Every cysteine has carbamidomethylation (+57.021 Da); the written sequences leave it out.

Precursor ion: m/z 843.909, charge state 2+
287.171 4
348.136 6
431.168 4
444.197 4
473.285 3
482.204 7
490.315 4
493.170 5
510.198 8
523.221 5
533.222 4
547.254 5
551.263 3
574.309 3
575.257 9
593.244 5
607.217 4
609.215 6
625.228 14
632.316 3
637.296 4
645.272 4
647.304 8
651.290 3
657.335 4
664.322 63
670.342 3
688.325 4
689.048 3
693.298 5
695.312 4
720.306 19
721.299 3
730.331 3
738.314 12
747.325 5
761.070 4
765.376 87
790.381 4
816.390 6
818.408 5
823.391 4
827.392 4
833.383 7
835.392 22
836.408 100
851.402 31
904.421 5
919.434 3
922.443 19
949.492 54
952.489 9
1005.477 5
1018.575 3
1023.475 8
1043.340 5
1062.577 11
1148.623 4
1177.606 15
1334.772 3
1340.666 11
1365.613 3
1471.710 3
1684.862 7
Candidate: SQMYDLLATPNMFR [very strong, 99%]
Mods: none | Calculated mass: 1685.7905 Da | Backbone bonds with an ion: 9 of 13 | Residues the ladder does not order: S1-Q2, P10-M12, F13-R14
Ions assigned: 664.322: y5; 765.376: y6; 836.408: y7; 949.492: y8; 1062.577: y9; 1177.606: y10; 1340.666: y11; 1471.710: y12; 510.198: b4; 625.228: b5; 738.314: b6; 851.402: b7; 922.443: b8; 1023.475: b9; 1365.613: b12; 647.304: y5-NH3; 818.408: y7-H2O; 493.170: b4-NH3; 607.217: b5-H2O; 720.306: b6-H2O; 833.383: b7-H2O; 904.421: b8-H2O; 1005.477: b9-H2O; 482.204: a4; 835.392: precursor-NH3(2+); 523.221: internal MYDL

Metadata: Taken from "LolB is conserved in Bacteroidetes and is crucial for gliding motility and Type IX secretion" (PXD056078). The origin of the sample is Flavobacterium johnsoniae. Proteolytic enzyme: trypsin. Mass spectrometer used: timsTOF Pro.